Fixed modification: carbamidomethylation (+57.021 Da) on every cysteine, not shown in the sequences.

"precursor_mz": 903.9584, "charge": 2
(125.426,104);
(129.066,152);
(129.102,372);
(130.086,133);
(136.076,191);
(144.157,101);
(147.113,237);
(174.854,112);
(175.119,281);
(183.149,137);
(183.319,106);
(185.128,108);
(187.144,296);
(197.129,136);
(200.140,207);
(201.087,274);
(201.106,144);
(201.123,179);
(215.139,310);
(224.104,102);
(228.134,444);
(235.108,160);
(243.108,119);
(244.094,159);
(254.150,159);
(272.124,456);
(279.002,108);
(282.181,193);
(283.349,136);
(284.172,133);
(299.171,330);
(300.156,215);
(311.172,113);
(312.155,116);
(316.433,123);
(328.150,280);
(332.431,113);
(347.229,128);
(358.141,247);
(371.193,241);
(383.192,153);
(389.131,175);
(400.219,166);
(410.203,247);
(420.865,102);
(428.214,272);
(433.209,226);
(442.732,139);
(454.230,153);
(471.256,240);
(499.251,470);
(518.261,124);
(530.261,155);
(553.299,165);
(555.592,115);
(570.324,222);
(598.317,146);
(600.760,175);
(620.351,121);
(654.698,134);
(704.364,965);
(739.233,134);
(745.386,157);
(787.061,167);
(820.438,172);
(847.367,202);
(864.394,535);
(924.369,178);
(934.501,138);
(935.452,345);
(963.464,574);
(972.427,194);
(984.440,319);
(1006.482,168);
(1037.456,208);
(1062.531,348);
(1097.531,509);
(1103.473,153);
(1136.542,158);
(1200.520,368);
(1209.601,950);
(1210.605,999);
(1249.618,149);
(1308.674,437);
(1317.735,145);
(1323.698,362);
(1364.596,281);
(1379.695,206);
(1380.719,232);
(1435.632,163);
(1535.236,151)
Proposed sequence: AGVAEAVFVVCPMETVK, probability 99%
PTMs: only the fixed ones
Molecular formula: C80H131N19O24S2
Explained intensity: 49%
Bonds covered: 12 of 16
Source protein: Uncharacterized protein (slc25a1b, A0A8P4GNK8)
Location: 163-179
Organism: Dicentrarchus labrax
Measured neutral mass: 1805.902 Da
Peptide ends: one end was not made by the enzyme
Residues whose order the peaks leave open: A1-G2, P12-E14, T15-V16
Explained peaks: {"y1+": 147.113, "y3+": 347.229, "y6+": 704.364, "y7+": 864.394, "y8+": 963.464, "y9+": 1062.531, "y10+": 1209.601, "y11+": 1308.674, "y12+": 1379.695, "b2+": 129.066, "b3+": 228.134, "b4+": 299.171, "b5+": 428.214, "b6+": 499.251, "b7+": 598.317, "b8+": 745.386, "y1-H2O+": 129.102, "y1-NH3+": 130.086, "y7-NH3+": 847.367, "b5-H2O+": 410.203, "a3+": 200.140, "a5+": 400.219, "a6+": 471.256, "a7+": 570.324, "int(AEA)": 272.124, "int(VAE)": 300.156, "int(PME)": 358.141, "int(VAEA)": 371.193, "int(CPM)": 389.131, "y10+ isotope": 1210.605}

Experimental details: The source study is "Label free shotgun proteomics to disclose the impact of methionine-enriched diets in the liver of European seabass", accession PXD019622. The material is from Dicentrarchus labrax. Sample conditions: material: liver; time: 85 days of feeding. The enzyme used for digestion was trypsin. Data acquired on Q Exactive.